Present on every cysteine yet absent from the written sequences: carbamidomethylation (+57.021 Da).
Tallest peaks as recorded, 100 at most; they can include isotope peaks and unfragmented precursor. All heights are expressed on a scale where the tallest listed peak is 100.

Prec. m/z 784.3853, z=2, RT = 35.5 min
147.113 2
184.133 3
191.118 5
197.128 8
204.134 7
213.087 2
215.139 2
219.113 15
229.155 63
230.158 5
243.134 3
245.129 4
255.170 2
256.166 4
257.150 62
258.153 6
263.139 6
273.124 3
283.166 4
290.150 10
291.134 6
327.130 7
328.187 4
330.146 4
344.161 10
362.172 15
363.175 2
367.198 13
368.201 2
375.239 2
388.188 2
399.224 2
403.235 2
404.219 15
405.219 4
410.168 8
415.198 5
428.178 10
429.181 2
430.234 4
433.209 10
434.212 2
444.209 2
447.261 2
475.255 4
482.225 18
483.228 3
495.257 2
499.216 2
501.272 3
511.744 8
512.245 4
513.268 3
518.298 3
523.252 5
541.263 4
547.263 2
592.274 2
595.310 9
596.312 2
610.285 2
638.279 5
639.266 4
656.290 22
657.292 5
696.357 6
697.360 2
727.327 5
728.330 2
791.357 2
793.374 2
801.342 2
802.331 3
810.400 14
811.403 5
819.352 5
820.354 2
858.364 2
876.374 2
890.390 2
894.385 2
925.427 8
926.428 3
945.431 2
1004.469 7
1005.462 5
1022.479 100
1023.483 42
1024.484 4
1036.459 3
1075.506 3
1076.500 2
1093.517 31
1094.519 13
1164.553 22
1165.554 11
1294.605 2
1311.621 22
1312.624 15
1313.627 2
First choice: IE(+14.02)FAAPDNTIDYGK (prob. 90%)
Mods: methylation on E2
Formula: C71H106N16O24
Calculated monoisotopic mass: 1566.7566 Da
Error: -0.3 ppm
Cleavages seen: 12 of 13
Protein's organism: Flavobacterium johnsoniae
Order taken from the database: I1-E2
Fragment ions: 147.11 = y1, 204.13 = y2, 367.20 = y3, 482.23 = y4, 595.31 = y5, 696.36 = y6, 810.40 = y7, 925.43 = y8, 1022.48 = y9, 511.74 = y9(2+), 1093.52 = y10, 547.26 = y10(2+), 1164.55 = y11, 1311.62 = y12, 257.15 = b2, 404.22 = b3, 475.26 = b4, 793.37 = y7-NH3, 1004.47 = y9-H2O, 1075.51 = y10-H2O, 1294.61 = y12-NH3, 229.16 = a2, 447.26 = a4, 191.12 = int(FA-CO), 197.13 = int(TI-H2O), 213.09 = int(PD), 215.14 = int(TI), 219.11 = int(FA), 263.14 = int(E(+14.02)F-CO), 273.12 = int(E(+14.02)F-H2O), 290.15 = int(FAA), 291.13 = int(E(+14.02)F), 327.13 = int(PDN), 344.16 = int(E(+14.02)FA-H2O), 362.17 = int(E(+14.02)FA), 428.18 = int(PDNT), 433.21 = int(E(+14.02)FAA), 444.21 = int(DNTI), 541.26 = int(PDNTI), 656.29 = int(PDNTID), 230.16 = a2+i, 258.15 = b2+i, 363.18 = int(E(+14.02)FA)+i, 368.20 = y3+i, 405.22 = b3+i, 429.18 = int(PDNT)+i, 434.21 = int(E(+14.02)FAA)+i, 483.23 = y4+i, 512.25 = y9(2+)+i, 596.31 = y5+i, 657.29 = int(PDNTID)+i, 697.36 = y6+i, 811.40 = y7+i, 926.43 = y8+i, 1023.48 = y9+i, 1024.48 = y9+2i, 1094.52 = y10+i, 1165.55 = y11+i, 1312.62 = y12+i, 1313.63 = y12+2i

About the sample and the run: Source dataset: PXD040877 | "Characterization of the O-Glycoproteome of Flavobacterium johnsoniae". Sample species: Flavobacterium johnsoniae UW101. Sample conditions: strain: UW101; extract: SDS-PAGE gel bands, trypsin digest. enzyme=trypsin. Analysis was carried out on Orbitrap Fusion Lumos.